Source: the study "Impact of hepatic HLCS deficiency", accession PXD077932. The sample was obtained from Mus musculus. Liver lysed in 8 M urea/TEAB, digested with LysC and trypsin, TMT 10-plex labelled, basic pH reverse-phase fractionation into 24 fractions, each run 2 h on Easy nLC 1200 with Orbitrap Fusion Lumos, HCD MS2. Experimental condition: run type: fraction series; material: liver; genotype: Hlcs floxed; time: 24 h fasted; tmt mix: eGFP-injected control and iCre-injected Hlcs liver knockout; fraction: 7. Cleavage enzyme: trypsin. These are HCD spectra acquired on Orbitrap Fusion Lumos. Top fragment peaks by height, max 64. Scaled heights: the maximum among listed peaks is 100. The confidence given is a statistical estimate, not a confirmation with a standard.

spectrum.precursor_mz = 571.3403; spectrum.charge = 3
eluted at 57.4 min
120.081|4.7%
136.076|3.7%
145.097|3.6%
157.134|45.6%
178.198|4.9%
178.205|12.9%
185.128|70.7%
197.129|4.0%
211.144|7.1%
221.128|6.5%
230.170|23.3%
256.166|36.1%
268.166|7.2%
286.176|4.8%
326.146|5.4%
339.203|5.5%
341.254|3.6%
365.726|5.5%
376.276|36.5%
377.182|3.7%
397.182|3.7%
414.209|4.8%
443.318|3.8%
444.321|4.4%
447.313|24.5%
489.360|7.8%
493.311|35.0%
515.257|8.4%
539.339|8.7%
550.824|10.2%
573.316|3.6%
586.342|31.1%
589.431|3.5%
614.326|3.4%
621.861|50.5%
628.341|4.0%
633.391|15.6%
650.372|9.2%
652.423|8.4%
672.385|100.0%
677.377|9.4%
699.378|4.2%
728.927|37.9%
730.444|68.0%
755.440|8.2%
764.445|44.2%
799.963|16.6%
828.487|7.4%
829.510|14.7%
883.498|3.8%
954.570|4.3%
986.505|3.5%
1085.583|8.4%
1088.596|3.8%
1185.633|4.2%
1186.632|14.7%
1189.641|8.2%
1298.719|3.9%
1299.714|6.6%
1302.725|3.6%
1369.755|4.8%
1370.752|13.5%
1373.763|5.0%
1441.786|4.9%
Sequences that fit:
1. LAALTAADRVPWAK[TMT6plex], 99%
Formula: C76[13C]4H131N20[15N]O20
Share of listed intensity explained: 74%
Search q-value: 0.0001
Precursor neutral mass: 1710.999 Da
Stretches of unproven order: none
Assignments:
* 672.385 = y10^2
* 185.128 = b2
* 730.444 = y4
* 621.861 = y9^2
* 157.134 = a2
* 764.445 = y12^2
* 728.927 = y11^2
* 376.276 = y1
* 256.166 = b3
* 493.311 = y6^2
* 586.342 = y8^2
* 447.313 = y2
* 230.170 = whole tag
* 799.963 = y13^2
* 633.391 = y3
* 829.510 = y5
* 550.824 = y7^2
* 755.440 = y12-18^2
* 268.166 = ALT-18 internal
* 365.726 = y4^2
* 286.176 = ALT internal
* 414.209 = AADR internal
* 197.129 = VP internal
* 883.498 = b9